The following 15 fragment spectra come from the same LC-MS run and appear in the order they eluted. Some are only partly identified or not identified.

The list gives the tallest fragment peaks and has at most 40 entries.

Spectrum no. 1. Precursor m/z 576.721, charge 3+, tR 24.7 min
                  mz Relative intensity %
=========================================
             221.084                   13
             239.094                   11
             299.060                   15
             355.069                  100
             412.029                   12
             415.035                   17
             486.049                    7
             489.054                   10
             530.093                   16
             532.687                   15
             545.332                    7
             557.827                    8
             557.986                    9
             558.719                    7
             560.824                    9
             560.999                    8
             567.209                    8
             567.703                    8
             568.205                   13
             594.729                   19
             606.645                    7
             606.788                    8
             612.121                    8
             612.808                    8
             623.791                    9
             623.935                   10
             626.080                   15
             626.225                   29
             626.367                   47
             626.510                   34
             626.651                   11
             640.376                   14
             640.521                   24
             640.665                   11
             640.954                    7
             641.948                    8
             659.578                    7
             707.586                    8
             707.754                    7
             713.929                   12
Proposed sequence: unknown

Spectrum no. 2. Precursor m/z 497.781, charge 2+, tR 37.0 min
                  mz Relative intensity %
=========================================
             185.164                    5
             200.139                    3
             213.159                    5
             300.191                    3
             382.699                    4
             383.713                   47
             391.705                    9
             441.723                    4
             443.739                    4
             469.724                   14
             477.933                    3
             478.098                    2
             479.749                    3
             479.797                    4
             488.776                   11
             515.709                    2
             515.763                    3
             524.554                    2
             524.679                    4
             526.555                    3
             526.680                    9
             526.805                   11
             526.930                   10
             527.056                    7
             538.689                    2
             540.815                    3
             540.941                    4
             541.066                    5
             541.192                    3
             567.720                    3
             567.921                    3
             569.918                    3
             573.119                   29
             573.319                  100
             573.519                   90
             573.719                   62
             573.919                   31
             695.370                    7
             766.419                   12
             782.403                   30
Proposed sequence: none found

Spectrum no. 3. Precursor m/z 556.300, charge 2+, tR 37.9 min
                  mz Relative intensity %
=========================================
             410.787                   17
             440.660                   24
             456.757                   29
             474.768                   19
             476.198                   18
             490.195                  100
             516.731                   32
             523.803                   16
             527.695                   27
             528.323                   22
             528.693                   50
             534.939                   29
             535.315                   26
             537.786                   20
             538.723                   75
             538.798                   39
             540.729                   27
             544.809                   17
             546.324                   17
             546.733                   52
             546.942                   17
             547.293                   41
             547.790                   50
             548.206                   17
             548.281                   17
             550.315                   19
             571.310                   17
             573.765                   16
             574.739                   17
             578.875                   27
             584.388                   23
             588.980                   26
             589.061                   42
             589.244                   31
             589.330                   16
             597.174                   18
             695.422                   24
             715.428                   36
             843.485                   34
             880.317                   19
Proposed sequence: RLKSVMQSY
Confidence in the match: 0.50
Peak identities: b8-H2O(2+) at 456.757, precursor-H2O(2+) at 547.293, precursor-NH3(2+) at 547.790, b5 at 584.388, b6 at 715.428, b7 at 843.485

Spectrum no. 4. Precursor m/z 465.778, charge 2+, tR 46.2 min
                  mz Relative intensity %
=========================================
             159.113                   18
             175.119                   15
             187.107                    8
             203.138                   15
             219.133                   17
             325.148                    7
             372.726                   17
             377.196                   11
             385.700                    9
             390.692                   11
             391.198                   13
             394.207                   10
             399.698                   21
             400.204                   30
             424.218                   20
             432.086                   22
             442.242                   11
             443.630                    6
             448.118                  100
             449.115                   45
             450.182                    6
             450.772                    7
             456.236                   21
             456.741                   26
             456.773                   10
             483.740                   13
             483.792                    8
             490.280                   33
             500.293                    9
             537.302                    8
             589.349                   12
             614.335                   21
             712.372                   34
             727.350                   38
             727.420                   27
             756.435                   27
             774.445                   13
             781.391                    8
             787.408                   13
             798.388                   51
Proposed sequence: none found

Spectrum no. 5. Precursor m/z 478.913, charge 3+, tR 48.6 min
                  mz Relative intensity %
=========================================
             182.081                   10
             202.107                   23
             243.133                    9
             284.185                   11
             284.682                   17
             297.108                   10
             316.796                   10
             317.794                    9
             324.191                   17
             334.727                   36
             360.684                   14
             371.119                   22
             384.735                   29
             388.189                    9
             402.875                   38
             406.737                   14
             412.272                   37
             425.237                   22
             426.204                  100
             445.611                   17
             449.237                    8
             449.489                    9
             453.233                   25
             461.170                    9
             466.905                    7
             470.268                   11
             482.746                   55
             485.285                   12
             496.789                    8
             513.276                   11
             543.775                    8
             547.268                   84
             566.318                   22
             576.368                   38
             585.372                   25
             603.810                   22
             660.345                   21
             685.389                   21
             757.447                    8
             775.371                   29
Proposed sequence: unknown

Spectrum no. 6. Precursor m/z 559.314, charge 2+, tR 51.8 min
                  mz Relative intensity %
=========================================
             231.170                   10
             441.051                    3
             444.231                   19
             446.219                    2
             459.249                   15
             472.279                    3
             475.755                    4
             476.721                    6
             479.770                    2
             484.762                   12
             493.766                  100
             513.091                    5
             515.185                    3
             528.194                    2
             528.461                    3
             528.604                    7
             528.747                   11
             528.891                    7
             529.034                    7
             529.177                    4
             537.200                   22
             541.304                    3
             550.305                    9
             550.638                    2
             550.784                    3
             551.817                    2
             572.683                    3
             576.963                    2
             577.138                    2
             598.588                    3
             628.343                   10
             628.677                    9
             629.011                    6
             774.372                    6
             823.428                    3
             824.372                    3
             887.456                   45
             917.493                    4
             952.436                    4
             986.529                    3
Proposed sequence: REQTSTAIVL
Confidence in the match: 0.70
Peak identities: y2 at 231.170, b8(2+) at 444.231, b9-H2O(2+) at 484.762, b9(2+) at 493.766, precursor-H2O(2+) at 550.305, b7 at 774.372, b8 at 887.456, b9 at 986.529

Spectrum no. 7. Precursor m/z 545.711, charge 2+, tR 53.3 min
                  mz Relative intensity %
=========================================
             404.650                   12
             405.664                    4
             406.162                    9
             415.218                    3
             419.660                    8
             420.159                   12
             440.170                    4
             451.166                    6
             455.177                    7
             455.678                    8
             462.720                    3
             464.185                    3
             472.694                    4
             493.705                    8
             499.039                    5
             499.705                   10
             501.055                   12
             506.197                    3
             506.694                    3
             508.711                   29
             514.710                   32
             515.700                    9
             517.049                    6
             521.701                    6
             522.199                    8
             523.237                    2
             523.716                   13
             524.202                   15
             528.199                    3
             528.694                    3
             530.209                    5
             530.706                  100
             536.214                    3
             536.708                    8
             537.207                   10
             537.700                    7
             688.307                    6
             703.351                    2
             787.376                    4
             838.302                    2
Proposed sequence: SSGSSMDWAY
Confidence in the match: 0.50
Peak identities: b5 at 406.162, y4-H2O at 536.214, precursor-H2O(2+) at 536.708, b6 at 537.207, b8 at 838.302

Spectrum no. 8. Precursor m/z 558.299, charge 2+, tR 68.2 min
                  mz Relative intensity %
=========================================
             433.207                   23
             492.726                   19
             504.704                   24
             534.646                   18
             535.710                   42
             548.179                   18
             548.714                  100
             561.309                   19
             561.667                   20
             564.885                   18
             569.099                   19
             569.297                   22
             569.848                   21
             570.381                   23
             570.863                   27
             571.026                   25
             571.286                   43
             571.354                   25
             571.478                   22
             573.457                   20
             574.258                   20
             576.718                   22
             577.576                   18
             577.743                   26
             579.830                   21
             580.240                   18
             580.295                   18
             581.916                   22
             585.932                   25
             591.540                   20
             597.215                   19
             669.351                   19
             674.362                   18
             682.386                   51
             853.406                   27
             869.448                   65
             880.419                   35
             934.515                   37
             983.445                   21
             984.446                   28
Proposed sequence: FVANLFNKY
Confidence in the match: 0.45
Peak identities: y4 at 571.286, b6-H2O at 674.362, y7 at 869.448, b8 at 934.515

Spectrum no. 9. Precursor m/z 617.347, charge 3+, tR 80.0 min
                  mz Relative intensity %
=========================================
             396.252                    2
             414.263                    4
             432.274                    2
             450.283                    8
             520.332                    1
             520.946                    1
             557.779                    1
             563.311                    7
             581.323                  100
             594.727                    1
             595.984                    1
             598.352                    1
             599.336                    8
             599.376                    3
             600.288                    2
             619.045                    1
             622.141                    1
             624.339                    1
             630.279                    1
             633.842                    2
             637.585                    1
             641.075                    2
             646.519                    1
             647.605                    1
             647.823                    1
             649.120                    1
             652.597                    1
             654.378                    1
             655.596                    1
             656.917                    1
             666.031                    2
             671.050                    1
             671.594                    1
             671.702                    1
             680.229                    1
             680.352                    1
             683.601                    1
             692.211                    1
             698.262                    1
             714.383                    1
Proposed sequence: unidentified

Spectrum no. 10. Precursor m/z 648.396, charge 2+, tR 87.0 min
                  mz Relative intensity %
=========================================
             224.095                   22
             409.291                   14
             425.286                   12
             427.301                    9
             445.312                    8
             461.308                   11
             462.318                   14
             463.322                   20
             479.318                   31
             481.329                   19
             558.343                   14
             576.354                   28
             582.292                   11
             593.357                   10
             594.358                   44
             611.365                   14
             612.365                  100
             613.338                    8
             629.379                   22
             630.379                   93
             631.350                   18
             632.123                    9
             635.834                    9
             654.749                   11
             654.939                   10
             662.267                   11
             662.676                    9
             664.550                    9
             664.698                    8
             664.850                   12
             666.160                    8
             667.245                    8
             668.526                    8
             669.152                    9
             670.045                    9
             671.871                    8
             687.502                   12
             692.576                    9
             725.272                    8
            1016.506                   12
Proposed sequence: no reliable match

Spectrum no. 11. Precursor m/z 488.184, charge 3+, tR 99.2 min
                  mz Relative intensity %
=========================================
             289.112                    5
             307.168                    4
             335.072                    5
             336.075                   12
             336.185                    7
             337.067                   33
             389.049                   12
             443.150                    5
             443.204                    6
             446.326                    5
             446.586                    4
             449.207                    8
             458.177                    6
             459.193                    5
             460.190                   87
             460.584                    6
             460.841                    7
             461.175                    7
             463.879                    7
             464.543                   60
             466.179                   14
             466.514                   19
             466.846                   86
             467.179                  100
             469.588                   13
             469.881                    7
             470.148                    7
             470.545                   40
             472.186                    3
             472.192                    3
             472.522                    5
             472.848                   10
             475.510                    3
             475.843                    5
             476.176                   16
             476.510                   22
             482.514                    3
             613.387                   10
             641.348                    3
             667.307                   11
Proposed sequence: not identified

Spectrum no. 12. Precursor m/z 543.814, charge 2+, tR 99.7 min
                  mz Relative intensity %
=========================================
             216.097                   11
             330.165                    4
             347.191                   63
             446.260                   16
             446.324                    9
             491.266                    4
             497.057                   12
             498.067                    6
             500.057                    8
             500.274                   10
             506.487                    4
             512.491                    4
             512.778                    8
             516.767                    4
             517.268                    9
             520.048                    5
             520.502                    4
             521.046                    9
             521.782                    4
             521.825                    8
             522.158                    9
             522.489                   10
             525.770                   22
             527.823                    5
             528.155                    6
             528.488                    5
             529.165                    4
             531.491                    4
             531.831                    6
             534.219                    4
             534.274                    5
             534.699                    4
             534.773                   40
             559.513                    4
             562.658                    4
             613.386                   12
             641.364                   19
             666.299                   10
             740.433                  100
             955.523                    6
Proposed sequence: LLWEVVSQL
Confidence in the match: 0.75
Peak identities: int. SQ at 216.097, y3-NH3 at 330.165, y3 at 347.191, y4 at 446.260, b5 at 641.364, b6 at 740.433, b8 at 955.523

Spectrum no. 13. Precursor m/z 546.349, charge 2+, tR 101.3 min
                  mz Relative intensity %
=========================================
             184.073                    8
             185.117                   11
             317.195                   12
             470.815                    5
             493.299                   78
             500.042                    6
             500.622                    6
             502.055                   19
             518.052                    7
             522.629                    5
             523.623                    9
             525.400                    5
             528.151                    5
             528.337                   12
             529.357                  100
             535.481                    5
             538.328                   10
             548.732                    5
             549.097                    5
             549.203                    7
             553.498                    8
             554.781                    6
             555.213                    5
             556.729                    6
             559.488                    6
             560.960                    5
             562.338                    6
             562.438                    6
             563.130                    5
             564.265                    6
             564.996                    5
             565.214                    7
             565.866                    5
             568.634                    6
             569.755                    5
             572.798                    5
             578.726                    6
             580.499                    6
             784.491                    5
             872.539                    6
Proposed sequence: unidentified

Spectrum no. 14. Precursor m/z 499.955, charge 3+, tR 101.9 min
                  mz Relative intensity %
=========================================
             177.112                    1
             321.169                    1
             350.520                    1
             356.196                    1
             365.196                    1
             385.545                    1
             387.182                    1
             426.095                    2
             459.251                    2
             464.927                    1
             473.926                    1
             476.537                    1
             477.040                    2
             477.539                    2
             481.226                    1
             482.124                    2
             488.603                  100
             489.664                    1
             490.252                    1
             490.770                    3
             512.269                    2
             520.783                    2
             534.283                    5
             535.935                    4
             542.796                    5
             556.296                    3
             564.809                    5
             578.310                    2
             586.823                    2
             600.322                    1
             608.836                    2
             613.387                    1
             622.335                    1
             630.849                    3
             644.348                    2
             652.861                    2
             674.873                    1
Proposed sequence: unidentified

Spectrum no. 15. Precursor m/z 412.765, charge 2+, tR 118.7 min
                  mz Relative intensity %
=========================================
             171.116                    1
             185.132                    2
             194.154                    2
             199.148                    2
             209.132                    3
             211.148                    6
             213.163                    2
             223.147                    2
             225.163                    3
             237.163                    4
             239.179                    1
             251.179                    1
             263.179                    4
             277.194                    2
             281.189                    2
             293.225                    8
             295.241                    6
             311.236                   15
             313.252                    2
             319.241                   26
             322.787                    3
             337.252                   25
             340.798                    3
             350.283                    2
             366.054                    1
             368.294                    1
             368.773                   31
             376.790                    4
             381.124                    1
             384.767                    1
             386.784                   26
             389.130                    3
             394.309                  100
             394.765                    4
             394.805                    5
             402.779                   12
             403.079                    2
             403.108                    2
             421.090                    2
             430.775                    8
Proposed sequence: unassigned

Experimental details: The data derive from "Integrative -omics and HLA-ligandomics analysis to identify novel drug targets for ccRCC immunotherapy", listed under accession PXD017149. Biological source: Homo sapiens. HLA ligandomics of clear cell renal cell carcinoma tumors, paired non-tumor kidney tissue and benign tissues was used to find tumor-exclusive HLA-presented peptides. These were intersected with ccRCC-enriched pathway genes from transcriptomics to propose immunotherapy targets. Sample conditions: material: tumor tissue; clinical group: clear cell renal cell carcinoma; extract: HLA class I peptides (W6/32 immunoprecipitation). The experiment did not involve protease digestion of the sample. Instrument: LTQ Orbitrap; fragmentation: CID.